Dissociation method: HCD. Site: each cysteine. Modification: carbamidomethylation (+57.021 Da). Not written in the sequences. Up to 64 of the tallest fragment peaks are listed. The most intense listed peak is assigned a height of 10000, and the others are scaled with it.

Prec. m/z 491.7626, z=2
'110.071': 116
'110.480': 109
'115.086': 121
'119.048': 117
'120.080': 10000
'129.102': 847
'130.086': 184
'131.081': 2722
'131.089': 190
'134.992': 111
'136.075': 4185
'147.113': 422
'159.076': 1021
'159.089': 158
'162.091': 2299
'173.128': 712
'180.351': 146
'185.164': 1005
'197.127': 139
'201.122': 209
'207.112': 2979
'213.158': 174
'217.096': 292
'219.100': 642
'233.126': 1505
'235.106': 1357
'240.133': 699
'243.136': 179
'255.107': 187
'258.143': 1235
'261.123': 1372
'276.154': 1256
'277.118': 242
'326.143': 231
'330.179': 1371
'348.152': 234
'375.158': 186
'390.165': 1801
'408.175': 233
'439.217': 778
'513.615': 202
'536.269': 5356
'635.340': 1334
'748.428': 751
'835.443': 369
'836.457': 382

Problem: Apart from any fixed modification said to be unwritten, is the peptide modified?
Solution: Negative.

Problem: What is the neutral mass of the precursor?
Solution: It is 981.511 Da, since (m/z − 1.00728) × 2 gives that value.

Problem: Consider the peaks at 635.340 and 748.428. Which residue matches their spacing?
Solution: Between the peaks lies a gap of 113.088, matching leucine or isoleucine (L/I), for which the residue mass is 113.084.

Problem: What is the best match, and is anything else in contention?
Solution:
  FSIVPYEK: 0.99

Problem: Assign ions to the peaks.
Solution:
  120.080 Imm-F
  129.102 y1-H2O
  130.086 y1-NH3
  136.075 Imm-Y
  147.113 y1
  173.128 internal SI-CO
  185.164 internal IV-CO
  197.127 internal VP
  201.122 internal SI
  207.112 a2
  213.158 internal IV
  217.096 b2-H2O
  233.126 internal PY-CO
  235.106 b2
  258.143 y2-H2O
  261.123 internal PY
  276.154 y2
  330.179 b3-H2O
  390.165 internal PYE
  439.217 y3
  536.269 y4
  635.340 y5
  748.428 y6
  835.443 y7

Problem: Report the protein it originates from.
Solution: Spermatogenesis-associated serine-rich protein 1 (SPATS1, Q496A3), residues 230 to 237.

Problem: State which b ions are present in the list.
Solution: b2.

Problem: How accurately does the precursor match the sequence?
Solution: The theoretical value, m/z 491.7658, yields a relative error of -6.6 ppm.